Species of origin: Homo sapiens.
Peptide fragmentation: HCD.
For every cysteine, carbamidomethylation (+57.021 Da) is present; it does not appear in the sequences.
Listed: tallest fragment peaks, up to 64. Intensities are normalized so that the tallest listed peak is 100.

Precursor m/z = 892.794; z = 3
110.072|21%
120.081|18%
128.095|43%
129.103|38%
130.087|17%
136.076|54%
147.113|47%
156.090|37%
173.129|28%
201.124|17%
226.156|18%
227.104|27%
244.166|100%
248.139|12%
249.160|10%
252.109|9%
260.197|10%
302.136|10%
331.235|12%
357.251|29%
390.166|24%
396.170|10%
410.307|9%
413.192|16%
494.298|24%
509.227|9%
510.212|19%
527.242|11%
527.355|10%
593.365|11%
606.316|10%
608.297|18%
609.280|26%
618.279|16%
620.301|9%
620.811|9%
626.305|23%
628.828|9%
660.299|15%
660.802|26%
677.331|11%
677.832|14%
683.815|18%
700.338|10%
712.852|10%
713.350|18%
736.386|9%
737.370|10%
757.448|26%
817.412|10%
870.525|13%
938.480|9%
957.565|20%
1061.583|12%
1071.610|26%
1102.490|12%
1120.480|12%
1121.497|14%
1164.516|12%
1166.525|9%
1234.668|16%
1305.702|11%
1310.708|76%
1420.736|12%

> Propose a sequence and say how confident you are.
QFHNVKPEYLDAYNSLTEAVLPK - confident

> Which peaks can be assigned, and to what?
H immonium at 110.072, F immonium at 120.081, y1-H2O at 129.103, y1-NH3 at 130.087, Y immonium at 136.076, y1 at 147.113, int(SL-CO) at 173.129, int(SL) at 201.124, y2-H2O at 226.156, int(PE) at 227.104, y2 at 244.166, a2 at 248.139, int(HN) at 252.109, int(TEA) at 302.136, y3 at 357.251, int(PEY) at 390.166, b3-NH3 at 396.170, b3 at 413.192, b4-H2O at 509.227, b4-NH3 at 510.212, b4 at 527.242, y5 at 527.355, b5-H2O at 608.297, b5-NH3 at 609.280, int(PEYLD) at 618.279, b5 at 626.305, b10++ at 628.828, b11-H2O++ at 677.331, b11-NH3++ at 677.832, b12-H2O++ at 712.852, b12-NH3++ at 713.350, b6-H2O at 736.386, b6-NH3 at 737.370, y7 at 757.448, y8 at 870.525, y9 at 957.565, y10 at 1071.610, y11 at 1234.668, y12 at 1305.702, y13 at 1420.736

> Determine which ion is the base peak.
The peak at m/z 244.166 is y2: the last 2 residues (PK), charge 1+.

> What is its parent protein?
Protein NipSnap homolog 1 (NIPSNAP1, Q9BPW8), residues 75 to 97.